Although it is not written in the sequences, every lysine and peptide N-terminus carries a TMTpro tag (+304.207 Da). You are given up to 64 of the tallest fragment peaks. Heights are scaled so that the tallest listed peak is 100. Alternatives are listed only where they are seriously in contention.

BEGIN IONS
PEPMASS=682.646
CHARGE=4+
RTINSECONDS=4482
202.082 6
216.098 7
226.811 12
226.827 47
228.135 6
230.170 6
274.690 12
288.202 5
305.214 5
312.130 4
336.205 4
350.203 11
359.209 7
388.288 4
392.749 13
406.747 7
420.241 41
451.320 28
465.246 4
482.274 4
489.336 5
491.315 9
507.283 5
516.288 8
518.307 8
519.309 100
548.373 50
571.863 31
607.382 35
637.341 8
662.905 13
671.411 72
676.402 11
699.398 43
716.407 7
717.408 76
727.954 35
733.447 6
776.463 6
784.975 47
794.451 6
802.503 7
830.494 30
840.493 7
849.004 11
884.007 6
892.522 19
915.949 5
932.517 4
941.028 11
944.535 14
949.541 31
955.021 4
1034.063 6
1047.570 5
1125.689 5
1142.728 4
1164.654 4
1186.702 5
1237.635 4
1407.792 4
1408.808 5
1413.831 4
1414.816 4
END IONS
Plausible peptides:
- DVPTINSQNIQAPLRDLPK (99%)
Matched intensity: 77%
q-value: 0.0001
Precursor neutral mass: 2726.555 Da
Residues whose order the peaks leave open: P3-T4, P13-D16
Labelled peaks:
- b2, 519.309
- b4, 717.408
- y9++, 671.411
- y2, 548.373
- y11++, 784.975
- b4-H2O, 699.398
- b1, 420.241
- y10++, 727.954
- y8++, 607.382
- y14++, 949.541
- y7++, 571.863
- b5, 830.494
- y1, 451.320
- y13++, 892.522
- b6, 944.535
- y9-NH3++, 662.905
- y2++, 274.690
- y12++, 849.004
- y14-NH3++, 941.028
- a2, 491.315
- int SQ, 216.098
- y12-NH3++, 840.493
- a5, 802.503
- int NS, 202.082
- int IN, 228.135
- b16++, 1034.063
- y11-NH3++, 776.463
- y13-NH3++, 884.007
- cleaved tag, 305.214
- y7-NH3, 1125.689
- int PLRD, 482.274
- y7, 1142.728

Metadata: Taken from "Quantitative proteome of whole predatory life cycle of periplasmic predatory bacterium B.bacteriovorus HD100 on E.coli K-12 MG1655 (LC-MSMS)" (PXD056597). Source organism: Bdellovibrio bacteriovorus HD100. Sample details: strain: HD100 and K-12 MG1655; material: cell pellet; genotype: wild type; medium: Ca/HEPES buffer. Digestion was done with trypsin. Which instrument? Orbitrap Fusion Lumos.